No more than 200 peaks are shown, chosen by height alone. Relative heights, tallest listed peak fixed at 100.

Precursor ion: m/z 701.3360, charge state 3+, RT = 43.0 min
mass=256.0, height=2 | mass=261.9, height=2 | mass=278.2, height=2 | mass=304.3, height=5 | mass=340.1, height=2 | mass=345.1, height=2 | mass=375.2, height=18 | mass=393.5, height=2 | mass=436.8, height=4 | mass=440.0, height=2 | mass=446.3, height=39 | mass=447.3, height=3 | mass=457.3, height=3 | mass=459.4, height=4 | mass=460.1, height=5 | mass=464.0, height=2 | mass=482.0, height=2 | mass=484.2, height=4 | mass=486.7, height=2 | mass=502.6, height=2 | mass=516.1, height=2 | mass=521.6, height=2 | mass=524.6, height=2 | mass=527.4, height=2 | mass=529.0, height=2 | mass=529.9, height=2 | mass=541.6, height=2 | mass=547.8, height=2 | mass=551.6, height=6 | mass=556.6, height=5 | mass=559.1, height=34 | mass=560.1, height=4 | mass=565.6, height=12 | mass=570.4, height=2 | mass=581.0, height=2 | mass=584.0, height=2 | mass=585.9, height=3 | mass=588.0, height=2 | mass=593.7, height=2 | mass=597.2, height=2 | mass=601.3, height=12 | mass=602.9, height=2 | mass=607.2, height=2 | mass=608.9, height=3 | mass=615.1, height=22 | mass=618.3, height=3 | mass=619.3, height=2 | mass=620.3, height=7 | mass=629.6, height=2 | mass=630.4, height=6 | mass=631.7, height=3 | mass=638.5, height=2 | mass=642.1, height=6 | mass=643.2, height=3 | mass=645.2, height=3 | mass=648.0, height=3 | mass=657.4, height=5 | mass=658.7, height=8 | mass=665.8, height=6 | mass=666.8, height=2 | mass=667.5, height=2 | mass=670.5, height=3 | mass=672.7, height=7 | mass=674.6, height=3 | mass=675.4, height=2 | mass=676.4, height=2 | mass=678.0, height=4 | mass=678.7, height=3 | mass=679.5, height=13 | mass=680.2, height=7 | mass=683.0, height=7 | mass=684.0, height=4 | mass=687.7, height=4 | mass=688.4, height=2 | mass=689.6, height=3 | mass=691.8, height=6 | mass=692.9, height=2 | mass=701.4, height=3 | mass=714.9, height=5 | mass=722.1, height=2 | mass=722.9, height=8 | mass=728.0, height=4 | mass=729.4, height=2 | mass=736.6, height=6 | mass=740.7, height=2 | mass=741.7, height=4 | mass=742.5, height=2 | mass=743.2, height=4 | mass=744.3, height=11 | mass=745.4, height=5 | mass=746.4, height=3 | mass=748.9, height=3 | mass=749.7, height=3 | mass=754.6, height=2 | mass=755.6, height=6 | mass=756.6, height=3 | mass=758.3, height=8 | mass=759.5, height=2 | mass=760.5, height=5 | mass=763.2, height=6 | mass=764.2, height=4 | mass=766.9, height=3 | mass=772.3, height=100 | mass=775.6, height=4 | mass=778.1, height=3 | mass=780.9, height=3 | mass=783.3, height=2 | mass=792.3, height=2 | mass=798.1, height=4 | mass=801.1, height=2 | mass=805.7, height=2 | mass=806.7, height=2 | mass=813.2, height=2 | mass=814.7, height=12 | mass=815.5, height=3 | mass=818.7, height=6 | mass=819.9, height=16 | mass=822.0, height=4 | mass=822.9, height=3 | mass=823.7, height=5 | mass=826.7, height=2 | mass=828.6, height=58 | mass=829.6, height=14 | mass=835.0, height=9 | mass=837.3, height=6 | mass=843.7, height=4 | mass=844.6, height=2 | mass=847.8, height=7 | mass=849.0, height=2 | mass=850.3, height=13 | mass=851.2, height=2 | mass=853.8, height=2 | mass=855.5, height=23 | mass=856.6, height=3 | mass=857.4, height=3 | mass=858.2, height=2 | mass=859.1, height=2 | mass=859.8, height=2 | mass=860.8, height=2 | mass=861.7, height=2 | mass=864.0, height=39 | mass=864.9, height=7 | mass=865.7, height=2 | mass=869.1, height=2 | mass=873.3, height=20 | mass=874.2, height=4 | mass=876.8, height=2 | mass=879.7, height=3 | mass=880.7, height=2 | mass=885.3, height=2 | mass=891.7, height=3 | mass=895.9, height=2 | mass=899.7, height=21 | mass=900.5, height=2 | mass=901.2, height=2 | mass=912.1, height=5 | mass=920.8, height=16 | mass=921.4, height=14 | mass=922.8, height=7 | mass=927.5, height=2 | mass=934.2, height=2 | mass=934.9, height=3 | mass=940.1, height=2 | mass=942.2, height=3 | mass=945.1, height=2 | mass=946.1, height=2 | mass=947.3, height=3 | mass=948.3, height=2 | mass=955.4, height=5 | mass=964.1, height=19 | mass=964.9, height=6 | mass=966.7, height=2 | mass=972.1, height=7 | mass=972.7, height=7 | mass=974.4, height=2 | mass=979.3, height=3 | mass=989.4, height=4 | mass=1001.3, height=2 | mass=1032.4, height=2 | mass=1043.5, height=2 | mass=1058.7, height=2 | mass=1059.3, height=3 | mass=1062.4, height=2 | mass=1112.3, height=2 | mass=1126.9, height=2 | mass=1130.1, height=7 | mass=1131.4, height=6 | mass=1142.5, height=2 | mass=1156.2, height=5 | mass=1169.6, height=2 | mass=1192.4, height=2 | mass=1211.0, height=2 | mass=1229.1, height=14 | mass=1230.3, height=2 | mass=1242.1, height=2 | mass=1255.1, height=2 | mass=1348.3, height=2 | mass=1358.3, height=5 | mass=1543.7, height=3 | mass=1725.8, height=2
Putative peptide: TGWDSDHLFAVENALAAER
Confidence: firm
Other candidates: -
Modified residues: none
Molecular formula: C92H136N26O31
Cleavages seen: 9 of 18
Protein match: tRNA-dihydrouridine synthase (C8U37_10335, A0A2T5IPA2)
Taxon: Trichococcus patagoniensis
Precursor neutral mass: 2100.986 Da
Order not fixed by the main ion series: T1-D4, S5-F9, N13-A14, E18-R19
Assigned peaks: 375.2 [y3] | 446.3 [y4] | 447.3 [y4 isotope] | 460.1 [b4] | 559.1 [y5] | 560.1 [y5 isotope] | 565.6 [b10++] | 615.1 [b11++] | 679.5 [b12++] | 744.3 [y7] | 745.4 [y7 isotope] | 772.3 [b14++] | 819.9 [b15-H2O++] | 828.6 [b15++] | 855.5 [b16-H2O++ or y8-H2O] | 864.0 [b16++] | 873.3 [y8] | 874.2 [y8 isotope] | 899.7 [b17++] | 1043.5 [y10] | 1059.3 [b9] | 1543.7 [b14]

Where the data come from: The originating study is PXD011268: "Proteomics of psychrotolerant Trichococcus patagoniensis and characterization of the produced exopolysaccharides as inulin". Species: Trichococcus patagoniensis. The enzyme used for digestion was trypsin. MS2 spectra: CID, acquired on LTQ Orbitrap. Expect fragment mass errors of up to 0.5 m/z.